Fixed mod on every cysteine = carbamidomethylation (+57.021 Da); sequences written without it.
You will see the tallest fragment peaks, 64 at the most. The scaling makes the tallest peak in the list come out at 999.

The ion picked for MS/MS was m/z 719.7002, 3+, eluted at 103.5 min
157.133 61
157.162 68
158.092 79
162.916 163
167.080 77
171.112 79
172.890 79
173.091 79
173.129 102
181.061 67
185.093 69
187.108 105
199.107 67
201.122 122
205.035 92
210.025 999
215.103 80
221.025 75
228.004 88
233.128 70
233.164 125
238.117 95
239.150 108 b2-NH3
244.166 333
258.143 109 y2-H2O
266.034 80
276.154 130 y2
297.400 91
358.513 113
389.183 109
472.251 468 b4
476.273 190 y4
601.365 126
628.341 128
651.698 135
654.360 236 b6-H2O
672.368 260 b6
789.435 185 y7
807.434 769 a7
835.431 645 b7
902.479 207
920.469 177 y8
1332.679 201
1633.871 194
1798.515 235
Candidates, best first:
1. VRTDVTYPTGFMDVVSIEK (0.90)
Modified residues: none | Molecular formula: C96H153N23O31S | Explained intensity: 41% | Cleavages seen: 7 of 18 | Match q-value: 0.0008 | Measured neutral mass: 2156.079 Da | Order not fixed by the main ion series: V1-D4, V5-T6, P8-F11, D13-V15, S16-I17, E18-K19

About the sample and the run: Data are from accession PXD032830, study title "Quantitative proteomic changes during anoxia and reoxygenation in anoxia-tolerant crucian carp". The study asks how the proteome of the anoxia-tolerant crucian carp responds to anoxia and reoxygenation. Brain, heart and liver from fish kept in normoxia, five days of anoxia, or five days of anoxia plus one day of reoxygenation (six fish per group) were analysed by label-free proteomics. Sample conditions: organism: Carassius carassius. Proteolysis was carried out with trypsin. Acquired on Q Exactive.